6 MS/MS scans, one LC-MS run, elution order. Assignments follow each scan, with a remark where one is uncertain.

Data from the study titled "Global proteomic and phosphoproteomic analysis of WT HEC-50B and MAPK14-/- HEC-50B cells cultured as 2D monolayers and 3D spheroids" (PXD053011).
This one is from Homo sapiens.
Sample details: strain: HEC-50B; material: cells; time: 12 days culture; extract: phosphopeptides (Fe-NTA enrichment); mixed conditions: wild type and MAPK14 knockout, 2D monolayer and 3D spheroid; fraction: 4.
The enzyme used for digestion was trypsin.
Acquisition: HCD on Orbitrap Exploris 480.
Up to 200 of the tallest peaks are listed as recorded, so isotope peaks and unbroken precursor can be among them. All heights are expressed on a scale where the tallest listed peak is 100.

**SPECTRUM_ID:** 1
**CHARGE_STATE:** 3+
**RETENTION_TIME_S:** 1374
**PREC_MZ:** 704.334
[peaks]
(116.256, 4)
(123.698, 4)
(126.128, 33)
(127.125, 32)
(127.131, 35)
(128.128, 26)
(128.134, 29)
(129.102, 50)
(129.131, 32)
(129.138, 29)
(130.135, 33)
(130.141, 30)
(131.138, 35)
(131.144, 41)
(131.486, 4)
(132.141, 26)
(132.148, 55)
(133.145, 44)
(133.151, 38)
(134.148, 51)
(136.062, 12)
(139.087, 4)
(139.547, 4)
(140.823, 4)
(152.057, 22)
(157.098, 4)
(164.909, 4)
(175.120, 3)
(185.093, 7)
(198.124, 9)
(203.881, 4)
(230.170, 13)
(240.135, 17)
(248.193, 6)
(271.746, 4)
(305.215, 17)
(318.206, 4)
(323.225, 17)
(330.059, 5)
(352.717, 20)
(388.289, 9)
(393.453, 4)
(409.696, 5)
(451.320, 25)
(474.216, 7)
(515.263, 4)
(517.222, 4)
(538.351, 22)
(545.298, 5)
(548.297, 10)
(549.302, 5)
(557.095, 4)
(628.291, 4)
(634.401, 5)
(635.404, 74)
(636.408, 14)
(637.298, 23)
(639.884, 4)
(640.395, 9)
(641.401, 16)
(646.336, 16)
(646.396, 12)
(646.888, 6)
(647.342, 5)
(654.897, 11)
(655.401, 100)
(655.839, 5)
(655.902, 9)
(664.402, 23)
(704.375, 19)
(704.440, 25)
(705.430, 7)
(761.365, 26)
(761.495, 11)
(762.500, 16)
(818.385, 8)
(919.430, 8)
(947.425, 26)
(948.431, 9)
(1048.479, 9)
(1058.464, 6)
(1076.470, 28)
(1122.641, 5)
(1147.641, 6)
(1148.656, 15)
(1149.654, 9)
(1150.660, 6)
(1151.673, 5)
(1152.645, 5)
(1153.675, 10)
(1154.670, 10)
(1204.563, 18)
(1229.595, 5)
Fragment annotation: none
Suggested sequence: not identified
Precursor neutral mass: 2109.980 Da

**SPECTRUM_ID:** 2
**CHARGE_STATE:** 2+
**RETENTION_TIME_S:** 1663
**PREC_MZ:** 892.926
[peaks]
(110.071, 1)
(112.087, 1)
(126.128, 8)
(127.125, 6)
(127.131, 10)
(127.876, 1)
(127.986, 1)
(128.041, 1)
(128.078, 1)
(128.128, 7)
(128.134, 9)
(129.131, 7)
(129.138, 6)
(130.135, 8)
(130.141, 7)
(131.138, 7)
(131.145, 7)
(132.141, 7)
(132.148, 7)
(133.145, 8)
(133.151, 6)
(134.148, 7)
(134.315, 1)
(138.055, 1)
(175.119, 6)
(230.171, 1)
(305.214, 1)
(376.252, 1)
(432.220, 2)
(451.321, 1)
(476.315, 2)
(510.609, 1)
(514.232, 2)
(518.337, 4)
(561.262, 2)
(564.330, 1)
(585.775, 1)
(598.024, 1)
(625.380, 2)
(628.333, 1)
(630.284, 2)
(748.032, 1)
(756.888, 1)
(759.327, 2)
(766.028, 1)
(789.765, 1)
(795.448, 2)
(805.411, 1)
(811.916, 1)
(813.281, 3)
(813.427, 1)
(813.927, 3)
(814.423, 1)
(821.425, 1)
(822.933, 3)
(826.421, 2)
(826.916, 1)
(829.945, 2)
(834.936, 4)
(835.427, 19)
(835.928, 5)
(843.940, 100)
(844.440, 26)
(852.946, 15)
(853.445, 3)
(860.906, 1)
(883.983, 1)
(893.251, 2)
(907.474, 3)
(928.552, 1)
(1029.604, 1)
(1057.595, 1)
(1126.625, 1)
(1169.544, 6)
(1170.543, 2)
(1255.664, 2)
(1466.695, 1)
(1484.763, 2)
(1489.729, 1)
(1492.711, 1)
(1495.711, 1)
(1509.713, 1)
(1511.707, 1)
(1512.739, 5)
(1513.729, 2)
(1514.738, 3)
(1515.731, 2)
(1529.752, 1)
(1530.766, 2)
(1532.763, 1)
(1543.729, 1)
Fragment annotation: 112.09 = Imm-R-NH3; 126.13 = tag reporter; 127.13 = tag reporter; 127.13 = tag reporter; 128.13 = tag reporter; 128.13 = tag reporter; 129.13 = tag reporter; 129.14 = tag reporter; 130.14 = tag reporter; 130.14 = tag reporter; 131.14 = tag reporter; 131.15 = tag reporter; 132.14 = tag reporter; 132.15 = tag reporter; 133.15 = tag reporter; 133.15 = tag reporter; 134.15 = tag reporter; 175.12 = y1; 305.21 = cleaved tag; 432.22 = y3; 518.34 = b2; 561.26 = y4; 628.33 = b9-H3PO4++; 630.28 = y5-H3PO4; 756.89 = b11-H3PO4++; 759.33 = y6-H3PO4; 843.94 = parent-H3PO4++; 844.44 = parent-H3PO4++ 13C; 928.55 = b6; 1029.60 = a7; 1057.60 = b7; 1126.63 = b8-H3PO4; 1169.54 = y10-H3PO4; 1170.54 = y10-H3PO4 13C; 1255.66 = b9-H3PO4
Suggested sequence: (+304.21)-GRPLAEES(+79.97)EQER (85%)
Precursor neutral mass: 1783.837 Da
Stretches of unproven order: G1-R2, P3-E6, Q10-E11

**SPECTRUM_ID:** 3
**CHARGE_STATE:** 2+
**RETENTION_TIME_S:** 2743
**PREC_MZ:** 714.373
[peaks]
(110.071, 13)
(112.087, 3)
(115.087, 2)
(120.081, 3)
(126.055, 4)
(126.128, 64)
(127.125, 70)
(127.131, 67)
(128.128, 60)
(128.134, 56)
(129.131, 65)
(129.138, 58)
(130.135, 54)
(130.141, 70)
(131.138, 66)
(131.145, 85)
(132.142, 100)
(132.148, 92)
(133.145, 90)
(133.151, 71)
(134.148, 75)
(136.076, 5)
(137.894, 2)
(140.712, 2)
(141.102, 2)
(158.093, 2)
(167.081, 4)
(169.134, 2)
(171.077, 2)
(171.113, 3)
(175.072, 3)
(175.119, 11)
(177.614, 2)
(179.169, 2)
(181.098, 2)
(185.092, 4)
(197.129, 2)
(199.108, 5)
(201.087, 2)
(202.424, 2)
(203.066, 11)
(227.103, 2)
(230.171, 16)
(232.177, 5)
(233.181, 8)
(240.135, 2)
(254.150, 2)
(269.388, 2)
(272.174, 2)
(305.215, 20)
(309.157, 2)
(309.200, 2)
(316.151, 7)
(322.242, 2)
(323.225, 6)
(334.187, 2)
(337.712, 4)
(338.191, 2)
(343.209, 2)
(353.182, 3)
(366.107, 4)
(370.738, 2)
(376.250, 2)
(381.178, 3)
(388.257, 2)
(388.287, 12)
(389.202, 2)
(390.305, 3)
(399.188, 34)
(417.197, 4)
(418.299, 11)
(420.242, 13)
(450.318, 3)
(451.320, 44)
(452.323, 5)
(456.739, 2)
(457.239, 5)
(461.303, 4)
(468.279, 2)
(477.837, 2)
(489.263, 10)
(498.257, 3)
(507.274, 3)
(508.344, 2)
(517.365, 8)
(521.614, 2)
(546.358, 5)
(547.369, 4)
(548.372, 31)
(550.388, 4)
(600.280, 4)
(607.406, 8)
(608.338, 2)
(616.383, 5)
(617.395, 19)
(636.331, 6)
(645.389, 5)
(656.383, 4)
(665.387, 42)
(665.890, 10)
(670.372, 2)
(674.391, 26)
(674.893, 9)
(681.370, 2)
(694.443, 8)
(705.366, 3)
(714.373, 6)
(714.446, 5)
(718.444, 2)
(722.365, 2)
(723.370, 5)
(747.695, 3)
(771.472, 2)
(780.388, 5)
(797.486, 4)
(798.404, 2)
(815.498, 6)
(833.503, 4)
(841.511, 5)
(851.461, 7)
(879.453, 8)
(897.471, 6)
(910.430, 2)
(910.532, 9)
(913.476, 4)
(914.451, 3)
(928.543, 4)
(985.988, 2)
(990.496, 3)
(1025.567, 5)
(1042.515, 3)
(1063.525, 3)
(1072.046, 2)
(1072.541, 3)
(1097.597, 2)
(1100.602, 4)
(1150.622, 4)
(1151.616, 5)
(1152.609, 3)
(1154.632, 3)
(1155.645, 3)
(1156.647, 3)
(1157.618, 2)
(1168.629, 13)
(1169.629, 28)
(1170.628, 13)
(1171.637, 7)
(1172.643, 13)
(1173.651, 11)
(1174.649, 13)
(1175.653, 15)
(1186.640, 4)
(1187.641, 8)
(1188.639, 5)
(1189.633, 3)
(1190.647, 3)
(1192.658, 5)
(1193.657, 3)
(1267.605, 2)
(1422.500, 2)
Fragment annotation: 120.08 = Imm-F; 126.13 = tag reporter; 127.13 = tag reporter; 127.13 = tag reporter; 128.13 = tag reporter; 128.13 = tag reporter; 129.13 = tag reporter; 129.14 = tag reporter; 130.14 = tag reporter; 130.14 = tag reporter; 131.14 = tag reporter; 131.15 = tag reporter; 132.14 = tag reporter; 132.15 = tag reporter; 133.15 = tag reporter; 133.15 = tag reporter; 134.15 = tag reporter; 305.22 = cleaved tag; 420.24 = b1; 451.32 = y1; 452.32 = y1 13C; 489.26 = b2-H3PO4; 550.39 = y2; 607.41 = y3; 636.33 = b3-H3PO4; 665.39 = parent-H3PO4++; 665.89 = parent-H3PO4++ 13C; 694.44 = y4; 705.37 = parent-H2O++; 714.37 = parent++; 723.37 = b4-H3PO4; 780.39 = b5-H3PO4; 841.51 = y5; 879.45 = b6-H3PO4; 910.53 = y6-H3PO4; 990.50 = y6-H2O
Suggested sequence: (+304.21)-DS(+79.97)FSGVK(+304.21) (95%)
Precursor neutral mass: 1426.731 Da
Stretches of unproven order: none

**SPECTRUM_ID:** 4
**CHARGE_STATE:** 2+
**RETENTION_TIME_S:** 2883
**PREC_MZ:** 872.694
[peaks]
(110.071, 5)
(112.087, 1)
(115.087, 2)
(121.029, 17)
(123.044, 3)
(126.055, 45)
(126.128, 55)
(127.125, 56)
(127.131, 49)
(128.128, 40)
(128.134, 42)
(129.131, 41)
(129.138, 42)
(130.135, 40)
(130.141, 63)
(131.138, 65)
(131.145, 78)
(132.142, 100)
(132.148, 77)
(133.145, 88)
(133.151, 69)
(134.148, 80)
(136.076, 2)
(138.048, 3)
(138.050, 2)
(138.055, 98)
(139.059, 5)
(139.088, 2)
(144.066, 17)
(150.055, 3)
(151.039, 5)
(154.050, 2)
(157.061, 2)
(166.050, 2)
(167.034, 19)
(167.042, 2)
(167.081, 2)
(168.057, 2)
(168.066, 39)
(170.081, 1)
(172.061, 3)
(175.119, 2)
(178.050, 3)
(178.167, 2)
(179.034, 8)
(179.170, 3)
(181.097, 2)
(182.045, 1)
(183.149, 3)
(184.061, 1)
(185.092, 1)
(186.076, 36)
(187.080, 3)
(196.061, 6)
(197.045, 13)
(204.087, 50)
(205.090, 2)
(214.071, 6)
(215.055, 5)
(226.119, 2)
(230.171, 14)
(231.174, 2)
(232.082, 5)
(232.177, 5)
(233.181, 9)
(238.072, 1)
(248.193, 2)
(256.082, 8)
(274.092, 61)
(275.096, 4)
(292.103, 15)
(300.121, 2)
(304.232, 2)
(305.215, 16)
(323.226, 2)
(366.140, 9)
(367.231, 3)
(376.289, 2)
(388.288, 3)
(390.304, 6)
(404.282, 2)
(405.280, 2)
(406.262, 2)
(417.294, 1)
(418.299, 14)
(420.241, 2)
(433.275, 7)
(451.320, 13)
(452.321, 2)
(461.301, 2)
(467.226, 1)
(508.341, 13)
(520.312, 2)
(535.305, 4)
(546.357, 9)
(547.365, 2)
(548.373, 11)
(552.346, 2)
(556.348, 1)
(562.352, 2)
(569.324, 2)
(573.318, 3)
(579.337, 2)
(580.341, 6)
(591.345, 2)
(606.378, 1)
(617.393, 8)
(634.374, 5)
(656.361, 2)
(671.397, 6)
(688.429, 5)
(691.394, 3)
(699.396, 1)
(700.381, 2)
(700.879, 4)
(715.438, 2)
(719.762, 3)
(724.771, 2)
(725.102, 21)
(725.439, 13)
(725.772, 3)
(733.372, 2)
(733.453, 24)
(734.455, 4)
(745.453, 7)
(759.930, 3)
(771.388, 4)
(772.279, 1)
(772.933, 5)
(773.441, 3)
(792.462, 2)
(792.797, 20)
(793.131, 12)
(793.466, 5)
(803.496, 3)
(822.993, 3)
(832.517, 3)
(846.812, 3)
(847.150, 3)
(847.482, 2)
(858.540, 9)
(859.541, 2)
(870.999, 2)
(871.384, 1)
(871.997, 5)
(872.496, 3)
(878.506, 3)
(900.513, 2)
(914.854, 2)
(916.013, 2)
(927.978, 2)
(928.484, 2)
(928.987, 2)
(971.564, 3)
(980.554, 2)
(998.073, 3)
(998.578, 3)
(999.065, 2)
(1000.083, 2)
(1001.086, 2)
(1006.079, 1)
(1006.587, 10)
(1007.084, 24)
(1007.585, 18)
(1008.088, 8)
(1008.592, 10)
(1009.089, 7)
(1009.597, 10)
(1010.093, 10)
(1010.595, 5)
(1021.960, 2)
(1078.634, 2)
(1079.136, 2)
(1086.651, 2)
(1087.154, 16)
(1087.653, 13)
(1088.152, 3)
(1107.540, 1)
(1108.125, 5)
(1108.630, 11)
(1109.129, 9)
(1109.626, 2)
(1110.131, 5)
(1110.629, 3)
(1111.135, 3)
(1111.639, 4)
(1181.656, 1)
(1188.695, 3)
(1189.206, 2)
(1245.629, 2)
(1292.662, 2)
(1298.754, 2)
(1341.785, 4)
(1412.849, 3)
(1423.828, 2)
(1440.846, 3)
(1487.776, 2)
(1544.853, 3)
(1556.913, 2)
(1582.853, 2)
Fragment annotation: none
Suggested sequence: no peptide assigned
Precursor neutral mass: 1743.373 Da

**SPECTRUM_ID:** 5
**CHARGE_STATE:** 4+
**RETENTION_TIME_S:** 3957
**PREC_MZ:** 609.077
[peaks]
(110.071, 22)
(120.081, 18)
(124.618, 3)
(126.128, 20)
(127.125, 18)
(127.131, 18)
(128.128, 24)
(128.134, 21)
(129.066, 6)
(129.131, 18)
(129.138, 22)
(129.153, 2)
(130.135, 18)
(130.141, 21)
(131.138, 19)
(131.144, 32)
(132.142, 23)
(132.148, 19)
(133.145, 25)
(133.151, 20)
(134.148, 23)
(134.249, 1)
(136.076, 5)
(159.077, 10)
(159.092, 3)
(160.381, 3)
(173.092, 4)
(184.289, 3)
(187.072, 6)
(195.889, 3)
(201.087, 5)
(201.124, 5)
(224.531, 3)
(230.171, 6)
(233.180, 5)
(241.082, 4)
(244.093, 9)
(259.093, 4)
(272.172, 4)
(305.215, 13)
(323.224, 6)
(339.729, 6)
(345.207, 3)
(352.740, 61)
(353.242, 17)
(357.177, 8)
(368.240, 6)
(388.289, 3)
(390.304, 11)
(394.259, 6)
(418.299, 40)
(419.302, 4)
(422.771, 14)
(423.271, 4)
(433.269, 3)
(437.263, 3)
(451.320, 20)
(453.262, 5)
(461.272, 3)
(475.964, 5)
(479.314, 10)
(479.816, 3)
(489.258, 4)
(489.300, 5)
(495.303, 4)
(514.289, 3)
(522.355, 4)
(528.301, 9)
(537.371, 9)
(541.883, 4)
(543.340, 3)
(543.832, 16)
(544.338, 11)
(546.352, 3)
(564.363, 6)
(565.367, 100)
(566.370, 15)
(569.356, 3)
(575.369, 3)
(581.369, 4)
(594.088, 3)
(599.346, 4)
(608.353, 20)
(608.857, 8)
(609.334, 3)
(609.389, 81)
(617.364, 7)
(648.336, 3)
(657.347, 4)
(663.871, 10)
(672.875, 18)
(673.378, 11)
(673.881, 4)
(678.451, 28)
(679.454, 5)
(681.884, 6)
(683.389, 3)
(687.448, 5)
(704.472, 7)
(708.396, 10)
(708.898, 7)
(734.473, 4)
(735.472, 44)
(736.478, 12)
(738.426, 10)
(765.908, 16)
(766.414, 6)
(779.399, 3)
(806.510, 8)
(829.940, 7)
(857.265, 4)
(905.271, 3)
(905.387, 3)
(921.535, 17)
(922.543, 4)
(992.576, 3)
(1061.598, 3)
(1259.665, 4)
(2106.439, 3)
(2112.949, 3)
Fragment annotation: none
Suggested sequence: none found
Precursor neutral mass: 2432.279 Da

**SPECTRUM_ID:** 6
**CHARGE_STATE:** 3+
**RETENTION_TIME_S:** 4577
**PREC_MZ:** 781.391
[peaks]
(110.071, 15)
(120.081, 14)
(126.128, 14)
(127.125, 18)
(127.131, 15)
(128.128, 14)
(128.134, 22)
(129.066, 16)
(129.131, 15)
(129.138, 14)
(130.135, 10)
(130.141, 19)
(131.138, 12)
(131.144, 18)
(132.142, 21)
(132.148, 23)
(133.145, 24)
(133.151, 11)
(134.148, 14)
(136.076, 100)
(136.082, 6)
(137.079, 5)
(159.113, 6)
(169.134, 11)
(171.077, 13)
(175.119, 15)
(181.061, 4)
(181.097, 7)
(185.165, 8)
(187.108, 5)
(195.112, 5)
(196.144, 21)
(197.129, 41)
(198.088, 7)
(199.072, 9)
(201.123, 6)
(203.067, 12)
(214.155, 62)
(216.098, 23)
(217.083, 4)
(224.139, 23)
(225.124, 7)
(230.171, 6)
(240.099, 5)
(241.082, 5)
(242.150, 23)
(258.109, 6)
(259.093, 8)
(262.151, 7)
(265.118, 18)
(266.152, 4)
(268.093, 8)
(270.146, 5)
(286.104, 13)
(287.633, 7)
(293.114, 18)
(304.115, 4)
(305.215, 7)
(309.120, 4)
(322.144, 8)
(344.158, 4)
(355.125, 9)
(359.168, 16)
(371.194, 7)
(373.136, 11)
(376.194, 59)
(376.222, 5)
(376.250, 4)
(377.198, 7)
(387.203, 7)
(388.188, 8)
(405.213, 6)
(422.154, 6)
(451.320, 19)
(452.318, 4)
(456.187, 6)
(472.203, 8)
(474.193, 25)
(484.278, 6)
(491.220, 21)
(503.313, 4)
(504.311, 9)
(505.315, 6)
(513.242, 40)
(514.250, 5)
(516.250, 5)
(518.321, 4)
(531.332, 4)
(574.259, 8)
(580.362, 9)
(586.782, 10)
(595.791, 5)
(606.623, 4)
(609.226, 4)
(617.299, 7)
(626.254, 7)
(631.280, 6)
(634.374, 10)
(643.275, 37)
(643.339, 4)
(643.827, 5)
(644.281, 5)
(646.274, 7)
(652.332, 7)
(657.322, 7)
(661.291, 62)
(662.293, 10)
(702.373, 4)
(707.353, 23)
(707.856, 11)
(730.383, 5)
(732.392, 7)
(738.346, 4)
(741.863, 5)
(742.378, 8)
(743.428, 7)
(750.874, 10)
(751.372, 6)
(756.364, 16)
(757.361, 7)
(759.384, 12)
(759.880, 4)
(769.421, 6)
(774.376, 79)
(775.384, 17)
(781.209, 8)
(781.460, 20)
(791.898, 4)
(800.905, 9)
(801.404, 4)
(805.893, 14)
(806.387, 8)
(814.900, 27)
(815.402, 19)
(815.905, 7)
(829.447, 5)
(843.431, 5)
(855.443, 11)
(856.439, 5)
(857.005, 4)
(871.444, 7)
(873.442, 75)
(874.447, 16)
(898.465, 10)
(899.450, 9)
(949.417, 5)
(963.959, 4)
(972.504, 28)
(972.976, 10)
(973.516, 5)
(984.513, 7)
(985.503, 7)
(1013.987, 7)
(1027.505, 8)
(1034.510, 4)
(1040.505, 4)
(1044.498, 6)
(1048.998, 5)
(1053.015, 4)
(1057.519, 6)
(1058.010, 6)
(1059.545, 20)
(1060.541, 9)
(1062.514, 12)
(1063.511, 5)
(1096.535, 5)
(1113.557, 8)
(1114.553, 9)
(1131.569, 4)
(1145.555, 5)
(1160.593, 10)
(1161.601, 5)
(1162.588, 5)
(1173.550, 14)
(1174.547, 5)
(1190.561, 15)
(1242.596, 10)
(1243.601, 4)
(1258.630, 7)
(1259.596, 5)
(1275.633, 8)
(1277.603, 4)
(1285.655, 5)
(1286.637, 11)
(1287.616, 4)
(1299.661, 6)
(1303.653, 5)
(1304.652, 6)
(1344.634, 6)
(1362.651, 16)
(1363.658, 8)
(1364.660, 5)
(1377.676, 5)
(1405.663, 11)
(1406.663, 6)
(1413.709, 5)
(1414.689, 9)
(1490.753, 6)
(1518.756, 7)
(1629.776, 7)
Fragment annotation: none
Suggested sequence: unknown
Precursor neutral mass: 2341.151 Da